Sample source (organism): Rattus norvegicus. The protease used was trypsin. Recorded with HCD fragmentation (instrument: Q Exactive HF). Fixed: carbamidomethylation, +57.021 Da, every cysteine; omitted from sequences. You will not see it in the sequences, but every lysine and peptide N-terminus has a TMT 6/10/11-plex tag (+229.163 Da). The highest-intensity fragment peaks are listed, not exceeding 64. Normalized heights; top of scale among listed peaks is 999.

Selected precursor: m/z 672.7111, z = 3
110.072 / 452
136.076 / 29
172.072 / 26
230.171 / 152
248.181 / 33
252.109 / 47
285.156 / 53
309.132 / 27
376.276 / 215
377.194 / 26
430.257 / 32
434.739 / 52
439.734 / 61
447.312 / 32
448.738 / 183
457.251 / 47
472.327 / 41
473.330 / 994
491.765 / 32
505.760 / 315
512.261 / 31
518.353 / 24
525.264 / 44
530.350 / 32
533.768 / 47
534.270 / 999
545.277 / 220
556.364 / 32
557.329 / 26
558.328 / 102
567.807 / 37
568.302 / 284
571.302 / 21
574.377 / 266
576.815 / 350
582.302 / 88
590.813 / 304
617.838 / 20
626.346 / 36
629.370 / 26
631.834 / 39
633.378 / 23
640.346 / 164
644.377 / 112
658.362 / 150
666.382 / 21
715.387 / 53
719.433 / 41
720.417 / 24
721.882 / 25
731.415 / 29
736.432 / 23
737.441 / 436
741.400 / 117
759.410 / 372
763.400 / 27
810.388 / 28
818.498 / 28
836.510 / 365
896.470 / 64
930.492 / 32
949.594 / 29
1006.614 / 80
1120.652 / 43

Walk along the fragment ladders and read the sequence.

From precursor m/z 672.7111 and charge 3+, the neutral mass comes to 2015.111 Da.

Stepping through the y ions from the C-terminus, beginning from water plus a proton (19.018):
y1 376.276: +357.258 = K(+229.16)
y2 473.330: +97.054 = P
y3 574.377: +101.047 = T
y4 737.441: +163.064 = Y
y5 836.510: +99.069 = V
y6 949.594: +113.084 = L/I
y7 1006.614: +57.020 = G
y8 1120.652: +114.038 = N
From the end of the y ladder to the whole peptide (MH+): 895.47 = an unread stretch

b series (read from the N-terminus; start 1.007, a proton):
b ion 545.277: +544.270 = possibly E + W, after taking off the terminal +229.16
b ion 658.362: +113.085 = L/I
b ion 759.410: +101.048 = T
b ion 896.470: +137.060 = H

So far the sequence reads [gap 544.270]LTHNGLVYTPK, with masses in place of the unread parts. L stands for leucine or isoleucine, which have the same mass.

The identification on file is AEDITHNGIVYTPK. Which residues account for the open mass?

(+229.16)-AED accounts for the 544.270 gap (calc. 544.270).
Its calculated mass is 2015.109 Da, and the precursor gives 2015.111.

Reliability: confident
Annotation: 110.072 (immonium H) | 136.076 (immonium Y) | 172.072 (int(NG)) | 230.171 (tag ion) | 252.109 (int(HN)) | 285.156 (int(NGI)) | 309.132 (int(HNG)) | 376.276 (y1) | 439.734 (b6-H2O++) | 448.738 (b6++) | 473.330 (y2) | 505.760 (b7++) | 525.264 (b8-H2O++) | 534.270 (b8++) | 545.277 (b3) | 556.364 (y3-H2O) | 574.377 (y3) | 582.302 (b9-NH3++) | 590.813 (b9++) | 631.834 (b10-NH3++) | 640.346 (b10++) | 658.362 (b4) | 719.433 (y4-H2O) | 720.417 (y4-NH3) | 721.882 (b11++) | 731.415 (a5) | 736.432 (y11++) | 737.441 (y4) | 741.400 (b5-H2O) | 759.410 (b5) | 763.400 (b12-H2O++) | 818.498 (y5-H2O) | 836.510 (y5) | 896.470 (b6) | 949.594 (y6) | 1006.614 (y7) | 1120.652 (y8)